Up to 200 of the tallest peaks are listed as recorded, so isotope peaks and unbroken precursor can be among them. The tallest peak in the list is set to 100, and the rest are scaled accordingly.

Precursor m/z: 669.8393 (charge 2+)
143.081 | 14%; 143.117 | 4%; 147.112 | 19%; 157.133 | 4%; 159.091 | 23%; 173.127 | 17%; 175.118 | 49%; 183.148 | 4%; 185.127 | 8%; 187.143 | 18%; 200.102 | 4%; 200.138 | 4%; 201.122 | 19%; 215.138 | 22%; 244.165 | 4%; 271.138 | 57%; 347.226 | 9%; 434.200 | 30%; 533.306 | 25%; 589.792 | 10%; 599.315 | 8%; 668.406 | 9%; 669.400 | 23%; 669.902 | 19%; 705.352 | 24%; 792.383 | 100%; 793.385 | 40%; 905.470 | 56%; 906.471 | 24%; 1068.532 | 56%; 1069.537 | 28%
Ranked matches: {"AAQYISGDWSLK": "very strong"}
Mods: none; Monoisotopic mass: 1337.6616 Da; Precursor error: +1.9 ppm; Share of listed intensity explained: 76%; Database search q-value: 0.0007
Fragment ions: y7 (792.383); b3 (271.138); y9 (1068.532); y8 (905.470); y7 M+1 (793.385); b4 (434.200); y9 M+1 (1069.537); y4 (533.306); y8 M+1 (906.471); y6 (705.352); immonium W (159.091); internal-IS (201.122); y1 (147.112); internal-IS-CO (173.127); b2 (143.081); y10-H2O(2+) (589.792); y3 (347.226); internal-AQ (200.102)

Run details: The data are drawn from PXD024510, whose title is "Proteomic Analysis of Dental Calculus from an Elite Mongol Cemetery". Sample conditions: organism: Homo sapiens; material: dental calculus (archaeological); extract: SP3 protein extraction, trypsin digest. The digest was prepared with trypsin. The mass spectrometer was Q Exactive.